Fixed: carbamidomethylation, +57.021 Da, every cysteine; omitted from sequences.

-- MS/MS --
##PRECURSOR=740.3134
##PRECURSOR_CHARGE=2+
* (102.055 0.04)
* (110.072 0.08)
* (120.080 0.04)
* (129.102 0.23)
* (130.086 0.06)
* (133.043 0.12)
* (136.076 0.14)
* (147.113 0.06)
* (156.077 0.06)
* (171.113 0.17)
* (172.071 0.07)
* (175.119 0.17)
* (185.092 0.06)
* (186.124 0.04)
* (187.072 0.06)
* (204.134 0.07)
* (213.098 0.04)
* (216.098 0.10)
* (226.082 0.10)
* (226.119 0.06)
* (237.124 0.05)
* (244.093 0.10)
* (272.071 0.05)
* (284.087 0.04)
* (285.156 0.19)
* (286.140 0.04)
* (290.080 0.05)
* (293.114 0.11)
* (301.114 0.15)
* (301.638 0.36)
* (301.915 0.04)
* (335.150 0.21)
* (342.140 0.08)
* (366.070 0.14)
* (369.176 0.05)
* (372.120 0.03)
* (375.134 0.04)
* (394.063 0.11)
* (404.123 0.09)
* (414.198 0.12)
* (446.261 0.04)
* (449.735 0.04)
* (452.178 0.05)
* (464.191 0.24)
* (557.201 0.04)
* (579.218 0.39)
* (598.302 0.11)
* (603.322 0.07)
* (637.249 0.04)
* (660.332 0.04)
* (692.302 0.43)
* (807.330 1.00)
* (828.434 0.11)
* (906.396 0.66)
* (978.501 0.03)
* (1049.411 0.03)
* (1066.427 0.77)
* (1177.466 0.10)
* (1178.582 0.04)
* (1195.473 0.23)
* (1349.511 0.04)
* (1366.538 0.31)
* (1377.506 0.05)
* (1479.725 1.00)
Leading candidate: IGNECVDIDECR (near certain)
Mods: only the fixed ones; Calculated mass: 1478.6130 Da; Precursor error: -0.5 ppm; Backbone bonds with an ion: 11 of 11; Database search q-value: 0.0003; From protein: EGF-containing fibulin-like extracellular matrix protein 2 isoform X2 (efemp2.L, A0A8J1MVQ8); Position in protein: 159-170; Species: Xenopus laevis
Fragment annotation:
* 175.12 = y1
* 335.15 = y2
* 464.19 = y3
* 579.22 = y4
* 692.30 = y5
* 807.33 = y6
* 906.40 = y7
* 1066.43 = y8
* 1195.47 = y9
* 1366.54 = y11
* 171.11 = b2
* 285.16 = b3
* 414.20 = b4
* 1049.41 = y8-NH3
* 1177.47 = y9-H2O
* 1349.51 = y11-NH3
* 557.20 = b5-NH3
* 172.07 = int(GN)
* 216.10 = int(NE-CO)
* 226.08 = int(NE-H2O)
* 244.09 = int(NE)
* 272.07 = int(EC-H2O)
* 290.08 = int(EC)
* 301.11 = int(GNE)
* 375.13 = int(CVD)
* 404.12 = int(NEC)
* 102.06 = immonium E
* 133.04 = immonium C(cam)

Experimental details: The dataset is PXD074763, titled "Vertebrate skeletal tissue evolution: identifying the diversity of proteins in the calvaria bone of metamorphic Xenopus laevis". Source organism: Xenopus laevis. Sample conditions: material: calvaria bone (frontoparietal); time: stage NF60 (metamorphic tadpole). Enzymatic digestion was performed using trypsin. Mass spectrometer used: Q Exactive HF-X. Multiply charged fragments may be listed at their singly charged m/z, since the data were charge-deconvoluted.